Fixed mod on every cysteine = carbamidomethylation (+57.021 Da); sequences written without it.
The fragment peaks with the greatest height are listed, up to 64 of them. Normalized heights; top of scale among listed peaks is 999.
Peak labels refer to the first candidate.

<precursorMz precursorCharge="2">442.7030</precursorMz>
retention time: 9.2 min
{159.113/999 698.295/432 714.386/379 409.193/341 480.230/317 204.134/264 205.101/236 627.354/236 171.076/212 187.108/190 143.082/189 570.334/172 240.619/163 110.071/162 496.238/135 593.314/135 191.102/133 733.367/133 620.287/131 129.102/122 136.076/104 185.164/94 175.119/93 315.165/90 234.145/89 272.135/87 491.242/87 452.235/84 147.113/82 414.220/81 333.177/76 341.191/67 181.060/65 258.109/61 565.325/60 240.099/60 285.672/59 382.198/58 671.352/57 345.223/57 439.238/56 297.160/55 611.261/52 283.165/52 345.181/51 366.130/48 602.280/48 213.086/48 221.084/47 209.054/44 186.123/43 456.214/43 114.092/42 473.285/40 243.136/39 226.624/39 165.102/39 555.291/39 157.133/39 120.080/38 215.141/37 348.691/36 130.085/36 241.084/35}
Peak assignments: 147.11 is y1 +K, 204.13 is y2 +G, 333.18 is y3 +E, 496.24 is y4 +Y, 611.26 is y5 +D, 698.30 is y6 +S, 187.11 is b2 +SV, 129.10 is y1-18, 130.09 is y1-17, 186.12 is y2-18, 315.17 is y3-18, 159.11 is a2, 366.13 is int. SDY, 136.08 is Y immonium
Hits: {"SVSDYEGK": "99%"}
Formula: C37H57N9O16
Theoretical neutral mass: 883.3923 Da
Mass error: -1.0 ppm
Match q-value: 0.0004
Protein's organism: Bos taurus
Measured neutral mass: 883.391 Da
Order not fixed by the main ion series: S1-V2
Likely also present: RDHALLEEQSK [z=3] - 234.15 is y2, 272.14 is b2, 409.19 is b3, 480.23 is b4, 491.24 is y4, 593.31 is b5, 620.29 is y5, 733.37 is y6

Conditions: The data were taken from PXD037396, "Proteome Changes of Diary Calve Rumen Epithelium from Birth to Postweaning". Derived from Bos taurus. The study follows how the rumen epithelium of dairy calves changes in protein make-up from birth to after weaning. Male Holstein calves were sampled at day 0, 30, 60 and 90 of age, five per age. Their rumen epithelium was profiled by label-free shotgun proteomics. Experimental condition: strain: Holstein; material: rumen epithelium. Proteins were subjected to digestion with trypsin. Setup: Q Exactive HF, HCD.